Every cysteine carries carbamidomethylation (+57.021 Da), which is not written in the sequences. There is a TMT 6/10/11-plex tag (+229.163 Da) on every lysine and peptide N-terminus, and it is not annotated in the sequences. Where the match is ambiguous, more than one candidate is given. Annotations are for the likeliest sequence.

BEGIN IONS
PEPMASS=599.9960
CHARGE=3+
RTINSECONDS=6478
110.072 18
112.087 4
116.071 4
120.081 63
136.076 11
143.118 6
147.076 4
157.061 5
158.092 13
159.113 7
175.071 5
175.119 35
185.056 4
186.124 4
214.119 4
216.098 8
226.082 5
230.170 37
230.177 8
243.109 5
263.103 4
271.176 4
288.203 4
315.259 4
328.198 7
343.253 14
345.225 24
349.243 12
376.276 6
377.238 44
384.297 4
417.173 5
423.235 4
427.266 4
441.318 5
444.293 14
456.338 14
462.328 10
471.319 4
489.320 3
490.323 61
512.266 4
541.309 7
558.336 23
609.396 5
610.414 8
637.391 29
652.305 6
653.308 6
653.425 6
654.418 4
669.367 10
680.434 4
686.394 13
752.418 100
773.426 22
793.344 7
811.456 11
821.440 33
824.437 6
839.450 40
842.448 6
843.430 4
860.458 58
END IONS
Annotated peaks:
mz,ion
175.12,y1
288.20,y2
345.23,y3
444.29,y4
558.34,y5
686.39,y6
773.43,y7
860.46,y8
377.24,b1
490.32,b2
637.39,b3
752.42,b4
839.45,b5
158.09,y1-NH3
271.18,y2-NH3
328.20,y3-NH3
427.27,y4-NH3
541.31,y5-NH3
669.37,y6-NH3
842.45,y8-H2O
843.43,y8-NH3
821.44,b5-H2O
349.24,a1
462.33,a2
609.40,a3
811.46,a5
147.08,int. SS-CO
157.06,int. SS-H2O
175.07,int. SS
186.12,int. NV-CO
214.12,int. NV
216.10,int. SQ
243.11,int. QN
263.10,int. FD
417.17,int. SSQN
112.09,immonium R-NH3
120.08,immonium F
230.17,intact tag
Candidate sequences:
1) FLFDSVSSQNVGLR | 0.99
Modifications: only the fixed ones
Molecular formula: C78[13C]4H129N20[15N]O24
Calculated mass: 1796.9624 Da
Error: +2.1 ppm
Intensity explained: 81%
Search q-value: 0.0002
From protein: Importin-5 (IPO5, O00410)
Taxon: Homo sapiens
Precursor neutral mass: 1796.966 Da

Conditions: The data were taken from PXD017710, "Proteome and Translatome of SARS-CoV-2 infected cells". The sample is from Homo sapiens. The proteins were cleaved with trypsin. Setup: Q Exactive HF, HCD.